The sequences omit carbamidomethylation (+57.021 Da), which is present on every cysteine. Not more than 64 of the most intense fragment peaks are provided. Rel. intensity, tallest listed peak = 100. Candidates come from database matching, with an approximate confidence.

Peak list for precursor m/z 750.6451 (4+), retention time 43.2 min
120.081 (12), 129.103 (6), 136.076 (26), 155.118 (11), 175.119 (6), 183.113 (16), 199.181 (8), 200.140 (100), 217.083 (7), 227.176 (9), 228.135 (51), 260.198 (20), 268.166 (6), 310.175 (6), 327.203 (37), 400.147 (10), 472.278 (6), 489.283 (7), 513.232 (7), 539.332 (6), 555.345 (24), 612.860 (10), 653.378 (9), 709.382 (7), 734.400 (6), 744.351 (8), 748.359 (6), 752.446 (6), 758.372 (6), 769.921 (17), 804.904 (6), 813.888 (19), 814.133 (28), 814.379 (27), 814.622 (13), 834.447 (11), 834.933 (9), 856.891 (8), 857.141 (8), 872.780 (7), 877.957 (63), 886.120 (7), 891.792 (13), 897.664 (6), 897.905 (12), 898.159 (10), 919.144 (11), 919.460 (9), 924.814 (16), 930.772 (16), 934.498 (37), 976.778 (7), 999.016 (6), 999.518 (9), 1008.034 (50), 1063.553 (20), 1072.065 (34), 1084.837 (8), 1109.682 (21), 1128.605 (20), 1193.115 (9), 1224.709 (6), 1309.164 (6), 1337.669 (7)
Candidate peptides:
* NLVGSGSEIQFLSEAQDDPQKRKPDIK, probability 0.99
Chemical formula: C129H211N37O45
Mass error: +5.1 ppm
Explained intensity: 62%
Protein match: UDP-glucuronic acid decarboxylase 1 (UXS1, Q8NBZ7)
Residues: 340-366
Protein's organism: Homo sapiens
Precursor neutral mass: 2998.551 Da
Residues the ladder does not order: N1-L2, S5-E8, Q16-D17, P19-K23, P24-D25, I26-K27
Peak identities:
a2 200.14
y15++ 877.96
b2 228.14
y17++ 1008.03
y16++ 934.50
b3 327.20
y18++ 1072.07
y9++ 555.35
y9 1109.68
y18-NH3++ 1063.55
y2 260.20
y19++ 1128.61
y13++ 769.92
y25+++ 924.81
y24+++ 891.79
imm. F 120.08
y14++ 834.45
y10++ 612.86
y17-NH3++ 999.52
b8 744.35
y23+++ 872.78
internal SE 217.08
y12++ 734.40
y10 1224.71
y4 472.28
y1-H2O 129.10
b3-NH3 310.18

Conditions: Sample: Homo sapiens. The protein sample was treated with trypsin for digestion. Fragment ions were generated by HCD.